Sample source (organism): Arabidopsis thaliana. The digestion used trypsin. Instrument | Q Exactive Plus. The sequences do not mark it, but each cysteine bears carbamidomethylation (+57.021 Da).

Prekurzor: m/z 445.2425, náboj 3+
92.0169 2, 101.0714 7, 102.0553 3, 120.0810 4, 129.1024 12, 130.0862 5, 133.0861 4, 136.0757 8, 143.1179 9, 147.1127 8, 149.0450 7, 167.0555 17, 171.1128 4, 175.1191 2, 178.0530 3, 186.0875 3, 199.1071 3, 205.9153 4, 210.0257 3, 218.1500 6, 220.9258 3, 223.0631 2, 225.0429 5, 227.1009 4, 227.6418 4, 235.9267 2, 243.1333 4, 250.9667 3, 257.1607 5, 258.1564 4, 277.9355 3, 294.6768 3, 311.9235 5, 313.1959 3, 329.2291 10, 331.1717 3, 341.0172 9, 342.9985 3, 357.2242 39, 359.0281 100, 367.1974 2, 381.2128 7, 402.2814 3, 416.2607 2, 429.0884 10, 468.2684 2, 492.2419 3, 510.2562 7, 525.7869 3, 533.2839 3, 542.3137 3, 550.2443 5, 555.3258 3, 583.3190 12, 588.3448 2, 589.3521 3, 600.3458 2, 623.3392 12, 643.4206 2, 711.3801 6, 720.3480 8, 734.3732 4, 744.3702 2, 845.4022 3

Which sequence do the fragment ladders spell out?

The neutral mass of the precursor (m/z 445.2425, 3+) is 1332.706 Da.

From a start of water plus a proton (19.018), the y ions read from the C-terminal end:
y1 147.1127: +128.0949 = K
y2 218.1500: +71.0373 = A
y3 381.2128: +163.0628 = Y
y4 510.2562: +129.0434 = E
y5 623.3392: +113.0830 = L/I
The last y ion falls 710.37 short of MH+, which corresponds to an open gap

Take a proton (1.007) as the start and read the b series from the N-terminus:
b2 258.1564: +257.1491 = perhaps E + K, or R + T (order unknown)
b3 357.2242: +99.0678 = V
b5 583.3190: +226.0948 = perhaps E + P (order unknown)
b6 711.3801: +128.0611 = Q

Partial sequence: [257.1491]V[226.0948]QLEYAK. I and L are not distinguished.

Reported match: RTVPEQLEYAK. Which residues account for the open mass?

The gap of 257.1491 is RT, calculated 257.149.
The gap of 226.0948 is PE, calculated 226.095.
Whole peptide: calculated 1332.704 Da, measured 1332.706.

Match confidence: very strong, 99%
Ion assignments:
* 147.1127 = y1
* 218.1500 = y2
* 381.2128 = y3
* 510.2562 = y4
* 623.3392 = y5
* 258.1564 = b2
* 357.2242 = b3
* 227.6418 = b4 2+
* 583.3190 = b5
* 711.3801 = b6
* 129.1024 = y1-H2O
* 130.0862 = y1-NH3
* 492.2419 = y4-H2O
* 734.3732 = y6-NH3
* 367.1974 = y6-H2O 2+
* 329.2291 = a3
* 555.3258 = a5
* 101.0714 = Q immonium
* 102.0553 = E immonium
* 136.0757 = Y immonium